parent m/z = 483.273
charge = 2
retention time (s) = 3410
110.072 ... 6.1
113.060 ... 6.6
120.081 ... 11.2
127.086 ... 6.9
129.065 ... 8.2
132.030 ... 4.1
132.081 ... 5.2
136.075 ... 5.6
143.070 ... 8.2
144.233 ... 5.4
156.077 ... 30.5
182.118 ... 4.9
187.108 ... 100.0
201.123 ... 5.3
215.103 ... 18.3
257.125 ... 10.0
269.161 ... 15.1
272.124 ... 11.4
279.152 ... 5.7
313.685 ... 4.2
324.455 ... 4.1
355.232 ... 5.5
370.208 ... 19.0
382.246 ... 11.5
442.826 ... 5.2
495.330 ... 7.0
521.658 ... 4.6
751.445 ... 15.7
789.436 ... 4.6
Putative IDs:
#1 DVGAQILLH (confidence 0.99)
Matched intensity: 74%
Source protein: Cytosolic non-specific dipeptidase (CNDP2, Q96KP4)
Position in protein: 290-298
Species: Homo sapiens
Specificity: one end was not made by the enzyme
Residues the ladder does not order: D1-V2, A4-Q5
Fragment matches:
110.072 immonium H
129.065 int. GA
156.077 y(1)
187.108 a(2)
215.103 b(2)
257.125 int. GAQ
269.161 y(2)
272.124 b(3)
355.232 int. QIL
370.208 int. GAQI
382.246 y(3)
495.330 y(4)
751.445 y(7)

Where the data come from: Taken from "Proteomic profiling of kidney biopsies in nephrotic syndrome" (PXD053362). Organism of origin: Homo sapiens. Sample details: material: laser-microdissected kidney biopsy tissue (FFPE); clinical group: idiopathic nephrotic syndrome. Digested with trypsin. Instrument used: Orbitrap Exploris 480. Fragmentation used: HCD.